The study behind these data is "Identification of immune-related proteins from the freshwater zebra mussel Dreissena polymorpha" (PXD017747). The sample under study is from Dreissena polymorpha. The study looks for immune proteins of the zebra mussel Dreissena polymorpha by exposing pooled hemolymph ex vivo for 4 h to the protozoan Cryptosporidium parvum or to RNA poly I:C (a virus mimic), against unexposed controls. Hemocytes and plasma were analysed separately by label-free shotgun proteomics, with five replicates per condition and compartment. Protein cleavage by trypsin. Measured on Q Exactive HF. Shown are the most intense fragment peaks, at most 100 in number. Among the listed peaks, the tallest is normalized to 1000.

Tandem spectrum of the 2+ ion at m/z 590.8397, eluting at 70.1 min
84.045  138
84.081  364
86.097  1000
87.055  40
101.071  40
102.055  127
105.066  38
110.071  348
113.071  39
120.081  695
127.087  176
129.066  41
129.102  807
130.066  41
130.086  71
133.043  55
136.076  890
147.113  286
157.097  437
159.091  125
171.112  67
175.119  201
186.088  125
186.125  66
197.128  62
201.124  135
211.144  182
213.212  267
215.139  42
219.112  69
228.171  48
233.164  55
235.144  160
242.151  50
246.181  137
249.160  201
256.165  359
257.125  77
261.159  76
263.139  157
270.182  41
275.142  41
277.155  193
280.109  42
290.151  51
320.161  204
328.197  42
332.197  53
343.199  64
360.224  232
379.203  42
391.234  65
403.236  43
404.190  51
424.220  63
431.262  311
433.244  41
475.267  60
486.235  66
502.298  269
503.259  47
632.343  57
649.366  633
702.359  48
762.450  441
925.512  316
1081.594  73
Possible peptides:
- VGVYLFAANVK (99%)
PTMs: none
Chemical formula: C57H89N13O14
Calculated mass: 1179.6652 Da
Intensity explained: 77%
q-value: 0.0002
Protein's organism: Dreissena polymorpha
Neutral mass: 1179.665 Da
Fragment matches: 84.081 Imm-K-NH3; 86.097 Imm-L/I; 87.055 Imm-N; 120.081 Imm-F; 129.102 a(2); 130.086 y(1)-NH3; 136.076 Imm-Y; 147.113 y(1); 157.097 b(2); 186.088 internal AN; 219.112 internal FA; 228.171 a(3); 233.164 internal LF-CO; 235.144 internal VY-CO; 246.181 y(2); 249.160 internal YL-CO; 256.165 b(3); 257.125 internal AAN; 261.159 internal LF; 263.139 internal VY; 277.155 internal YL; 290.151 internal FAA; 320.161 internal GVY; 332.197 internal LFA; 343.199 y(3)-NH3; 360.224 y(3); 403.236 internal LFAA; 404.190 internal FAAN; 424.220 internal YLF; 431.262 y(4); 433.244 internal GVYL; 502.298 y(5); 632.343 y(6)-NH3; 649.366 y(6); 762.450 y(7); 925.512 y(8); 1081.594 y(10)